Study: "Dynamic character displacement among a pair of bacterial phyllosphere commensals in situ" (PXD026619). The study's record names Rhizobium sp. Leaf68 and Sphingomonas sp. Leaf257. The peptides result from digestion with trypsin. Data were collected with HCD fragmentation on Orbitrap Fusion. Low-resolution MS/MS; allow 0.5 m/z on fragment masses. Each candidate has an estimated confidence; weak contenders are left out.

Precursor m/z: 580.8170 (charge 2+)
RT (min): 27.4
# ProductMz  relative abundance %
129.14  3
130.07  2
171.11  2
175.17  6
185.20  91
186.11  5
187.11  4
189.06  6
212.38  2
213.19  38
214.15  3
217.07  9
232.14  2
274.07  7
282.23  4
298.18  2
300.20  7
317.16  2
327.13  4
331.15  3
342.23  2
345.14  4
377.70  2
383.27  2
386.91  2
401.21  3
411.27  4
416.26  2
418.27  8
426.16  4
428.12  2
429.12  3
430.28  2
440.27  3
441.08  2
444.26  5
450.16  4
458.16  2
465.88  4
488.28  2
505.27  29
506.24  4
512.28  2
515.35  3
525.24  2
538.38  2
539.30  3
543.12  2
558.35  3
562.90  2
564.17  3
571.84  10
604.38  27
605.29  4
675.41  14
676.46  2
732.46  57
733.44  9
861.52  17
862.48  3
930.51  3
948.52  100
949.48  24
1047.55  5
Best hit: IVSEGAVSSGVR, probability 0.99
Molecular formula: C48H85N15O18; Mass error: -0.2 ppm; Cleavages seen: 11 of 11; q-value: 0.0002; Precursor neutral mass: 1159.619 Da
Peaks accounted for: 948.52 is y10; 185.20 is a2; 732.46 is y8; 213.19 is b2; 505.27 is y5; 604.38 is y6; 949.48 is y10 iso1; 861.52 is y9; 675.41 is y7; 571.84 is precursor-H2O^2; 733.44 is y8 iso1; 418.27 is y4; 300.20 is b3; 274.07 is y2; 175.17 is y1; 1047.55 is y11; 411.27 is b4-H2O; 506.24 is y5 iso1; 282.23 is b3-H2O; 605.29 is y6 iso1; 930.51 is y10-H2O; 429.12 is b4; 331.15 is y3; 862.48 is y9 iso1; 539.30 is b6-H2O; 488.28 is y5-NH3; 676.46 is y7 iso1